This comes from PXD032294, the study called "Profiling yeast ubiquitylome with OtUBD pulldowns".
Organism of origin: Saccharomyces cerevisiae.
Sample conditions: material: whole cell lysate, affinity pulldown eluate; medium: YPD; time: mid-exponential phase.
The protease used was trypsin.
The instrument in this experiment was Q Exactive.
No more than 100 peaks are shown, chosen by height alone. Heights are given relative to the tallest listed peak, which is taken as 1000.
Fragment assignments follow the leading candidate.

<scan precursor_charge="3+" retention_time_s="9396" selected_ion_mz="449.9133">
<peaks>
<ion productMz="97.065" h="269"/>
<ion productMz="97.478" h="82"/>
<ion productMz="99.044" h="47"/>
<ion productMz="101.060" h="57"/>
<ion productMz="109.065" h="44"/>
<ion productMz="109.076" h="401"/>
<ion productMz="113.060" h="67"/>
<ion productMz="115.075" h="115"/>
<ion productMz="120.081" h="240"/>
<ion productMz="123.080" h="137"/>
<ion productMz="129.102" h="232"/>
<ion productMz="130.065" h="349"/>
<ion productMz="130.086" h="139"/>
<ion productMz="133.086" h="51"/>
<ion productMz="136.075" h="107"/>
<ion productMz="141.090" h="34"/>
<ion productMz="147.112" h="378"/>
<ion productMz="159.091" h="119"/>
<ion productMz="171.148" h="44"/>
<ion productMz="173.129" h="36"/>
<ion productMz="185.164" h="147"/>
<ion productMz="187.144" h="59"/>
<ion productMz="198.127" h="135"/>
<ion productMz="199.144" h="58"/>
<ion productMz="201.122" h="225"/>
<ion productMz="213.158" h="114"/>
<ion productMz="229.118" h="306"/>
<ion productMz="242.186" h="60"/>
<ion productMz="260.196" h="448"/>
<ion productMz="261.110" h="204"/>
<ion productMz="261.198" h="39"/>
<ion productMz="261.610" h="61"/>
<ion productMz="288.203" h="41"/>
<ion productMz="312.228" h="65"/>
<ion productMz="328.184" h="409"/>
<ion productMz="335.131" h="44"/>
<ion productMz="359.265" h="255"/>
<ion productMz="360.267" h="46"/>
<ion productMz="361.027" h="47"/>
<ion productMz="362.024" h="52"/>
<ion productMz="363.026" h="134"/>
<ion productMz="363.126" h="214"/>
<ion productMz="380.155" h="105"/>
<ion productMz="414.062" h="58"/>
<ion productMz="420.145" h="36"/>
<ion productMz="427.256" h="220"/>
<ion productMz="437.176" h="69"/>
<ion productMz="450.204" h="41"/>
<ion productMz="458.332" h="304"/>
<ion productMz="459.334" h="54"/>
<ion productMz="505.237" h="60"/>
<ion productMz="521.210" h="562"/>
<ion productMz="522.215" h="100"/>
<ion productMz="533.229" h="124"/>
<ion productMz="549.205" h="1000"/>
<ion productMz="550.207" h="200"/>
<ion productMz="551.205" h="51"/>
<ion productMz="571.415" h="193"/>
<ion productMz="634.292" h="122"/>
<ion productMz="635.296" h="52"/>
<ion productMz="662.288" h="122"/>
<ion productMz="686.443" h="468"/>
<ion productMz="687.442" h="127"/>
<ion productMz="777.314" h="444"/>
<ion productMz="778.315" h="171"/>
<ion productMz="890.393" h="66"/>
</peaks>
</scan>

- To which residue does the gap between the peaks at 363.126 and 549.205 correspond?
  Taking the difference yields 186.079, in agreement with tryptophan (W), residue mass 186.079.

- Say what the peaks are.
  y1 +K at 147.11, y2 +L at 260.20, y3 +V at 359.27, y4 +V at 458.33, y5 +L at 571.42, y6 +D at 686.44, b3 +RC[Methylthio]G at 363.13, b4 +W at 549.21, b5 +L at 662.29, b6 +D at 777.31, b7 +L at 890.39, y1-H2O at 129.10, y1-NH3 at 130.09, y2-H2O at 242.19, b6-H2O^2 at 380.16, a3 at 335.13, a4 at 521.21, a5 at 634.29, int. VV-CO at 171.15, int. LV-CO at 185.16, int. VV at 199.14, int. LD-CO at 201.12, int. LV at 213.16, int. LD at 229.12, int. LVV at 312.23, int. DLV at 328.18, int. DLVV at 427.26, Imm-W at 159.09, y2 M+1 at 261.20, y3 M+1 at 360.27, y4 M+1 at 459.33, a4 M+1 at 522.22, b4 M+1 at 550.21, a5 M+1 at 635.30, y6 M+1 at 687.44, b6 M+1 at 778.32

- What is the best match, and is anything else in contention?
  #1 RC[Methylthio]GWLDLVVLK, very high, 99%

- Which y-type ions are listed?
  y1, y2, y3, y4, y5 and y6.